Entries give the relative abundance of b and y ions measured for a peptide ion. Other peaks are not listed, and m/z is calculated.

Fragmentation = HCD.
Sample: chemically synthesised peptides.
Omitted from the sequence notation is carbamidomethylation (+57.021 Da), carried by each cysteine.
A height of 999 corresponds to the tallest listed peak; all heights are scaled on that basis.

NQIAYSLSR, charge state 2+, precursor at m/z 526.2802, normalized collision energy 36
175.119 99 y1
243.109 534 b2
262.151 50 y2
356.193 123 b3
375.235 54 y3
427.230 22 b4
462.267 248 y4
590.293 3 b5
625.330 391 y5
696.367 999 y6
809.452 664 y7
937.510 6 y8

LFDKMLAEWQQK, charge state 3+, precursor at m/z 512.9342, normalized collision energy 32
147.113 223 y1
261.160 181 b2
275.171 310 y2
403.230 207 y3
504.282 56 b4
581.308 383 y9^2
589.309 820 y4
635.322 449 b5
638.821 224 y10^2
712.356 393 y11^2
718.352 633 y5
748.406 243 b6
789.389 999 y6
819.443 107 b7
902.473 797 y7
948.486 79 b8
1033.514 673 y8
1161.609 43 y9

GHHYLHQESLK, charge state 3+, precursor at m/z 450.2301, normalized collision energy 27
147.113 323 y1
195.088 719 b2
260.197 30 y2
304.651 23 b5^2
332.147 63 b3
347.229 73 y3
371.198 240 y6^2
373.180 124 b6^2
427.740 29 y7^2
437.209 64 b7^2
476.271 100 y4
495.210 100 b4
501.731 103 b8^2
509.272 162 y8^2
545.247 298 b9^2
577.801 999 y9^2
601.789 85 b10^2
604.330 236 y5
608.294 91 b5
741.389 157 y6
745.353 74 b6
854.473 145 y7
1017.536 72 y8

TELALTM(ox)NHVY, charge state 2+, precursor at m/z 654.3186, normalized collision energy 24
182.081 108 y1
231.098 999 b2
281.150 22 y2
344.182 496 b3
415.219 451 b4
418.208 21 y3
447.213 81 y7^2
514.247 26 b9^2
528.303 216 b5
532.251 106 y4
539.273 561 y9^2
563.782 202 b10^2
603.795 26 y10^2
629.350 45 b6
679.287 185 y5
780.334 824 y6
893.419 680 y7
964.456 747 y8
1027.488 32 b9
1077.540 557 y9

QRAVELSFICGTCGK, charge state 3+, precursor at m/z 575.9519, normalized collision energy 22
147.113 26 y1
204.134 37 y2
292.661 16 b5^2
341.636 202 y6^2
349.203 53 b6^2
364.165 42 y3
392.719 121 b7^2
398.178 233 y7^2
455.272 20 b4
465.213 57 y4
466.253 149 b8^2
471.712 141 y8^2
515.228 60 y9^2
522.234 429 y5
522.795 147 b9^2
584.315 128 b5
602.811 69 b10^2
681.845 20 b12^2
682.265 999 y6
697.399 128 b6
761.861 19 b13^2
784.431 248 b7
795.349 352 y7
931.500 480 b8
942.417 91 y8
1029.449 63 y9
1044.584 112 b9

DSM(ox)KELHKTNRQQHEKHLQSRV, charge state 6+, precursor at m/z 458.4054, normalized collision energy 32
118.086 171 y1
203.066 119 b2
274.187 43 y2
301.685 176 y5^2
332.858 31 y8^3
350.102 37 b3
361.219 690 y3
370.214 522 y6^2
378.544 79 y9^3
421.230 44 y10^3
434.262 272 y7^2
489.278 999 y4
498.783 253 y8^2
553.964 113 y13^3
567.312 200 y9^2
587.647 524 y14^3
602.362 451 y5
607.239 111 b5
630.345 404 y15^3
631.342 121 y10^2
676.032 73 y16^3
739.421 139 y6

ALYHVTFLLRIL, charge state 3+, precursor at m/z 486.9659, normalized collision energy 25
185.128 140 b2
245.186 60 y2
314.231 117 y5^2
401.287 258 y3
514.371 999 y4
556.353 115 y9^2
584.319 121 b5
627.455 553 y5
637.885 482 y10^2
685.367 172 b6
694.427 114 y11^2
774.524 256 y6
832.435 255 b7
875.571 203 y7
974.640 245 y8

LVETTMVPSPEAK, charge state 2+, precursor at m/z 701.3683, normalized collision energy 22
147.113 21 y1
213.160 368 b2
218.150 30 y2
342.202 133 b3
347.193 3 y3
443.250 74 b4
444.245 81 y4
480.247 5 y9^2
530.771 6 y10^2
531.277 31 y5
544.298 48 b5
628.330 999 y6
644.826 22 y12^2
675.338 151 b6
727.398 365 y7
774.407 183 b7
858.439 284 y8
871.459 6 b8
958.491 7 b9
959.487 186 y9
1060.534 200 y10
1184.587 8 b11
1189.577 291 y11
1255.624 10 b12
1288.645 10 y12

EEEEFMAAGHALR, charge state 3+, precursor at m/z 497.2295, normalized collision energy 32
175.119 118 y1
248.653 133 y4^2
259.092 379 b2
277.164 173 y5^2
288.203 74 y2
312.682 385 y6^2
348.201 690 y7^2
359.240 193 y3
413.721 586 y8^2
487.255 319 y9^2
496.299 172 y4
551.777 102 y10^2
553.320 588 y5
616.298 98 y11^2
624.358 729 y6
695.395 999 y7
826.435 314 y8
973.504 82 y9

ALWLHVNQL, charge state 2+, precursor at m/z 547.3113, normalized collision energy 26
132.102 901 y1
185.128 773 b2
481.764 355 b8^2
610.331 302 y5
723.415 316 y6
834.462 456 b7
909.494 999 y7
962.521 618 b8

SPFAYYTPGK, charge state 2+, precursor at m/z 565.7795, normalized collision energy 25
147.113 41 y1
185.092 550 b2
204.134 63 y2
301.187 817 y3
332.160 463 b3
364.684 33 y6^2
400.203 3 y7^2
402.235 258 y4
403.198 477 b4
473.737 256 y8^2
522.263 999 y9^2
565.298 441 y5
728.361 968 y6
799.398 885 y7
830.372 97 b7
927.425 8 b8
946.467 660 y8
984.446 13 b9
1043.520 20 y9

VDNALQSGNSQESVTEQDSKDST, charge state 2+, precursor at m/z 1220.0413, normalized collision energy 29
215.103 43 b2
329.146 350 b3
400.183 646 b4
450.219 231 y4
513.267 421 b5
537.251 380 y5
641.325 213 b6
652.278 357 y6
728.357 101 b7
780.337 397 y7
785.379 25 b8
856.366 25 y16^2
899.422 90 b9
909.380 377 y8
963.912 46 y18^2
986.454 85 b10
1010.427 999 y9
1020.454 80 y19^2
1109.496 158 y10
1114.512 62 b11
1160.512 26 b22^2
1196.528 430 y11
1243.555 76 b12
1325.570 202 y12
1330.587 42 b13
1429.655 46 b14
1453.629 81 y13
1540.661 190 y14
1654.704 77 y15
1711.725 228 y16
1798.757 376 y17
1926.816 109 y18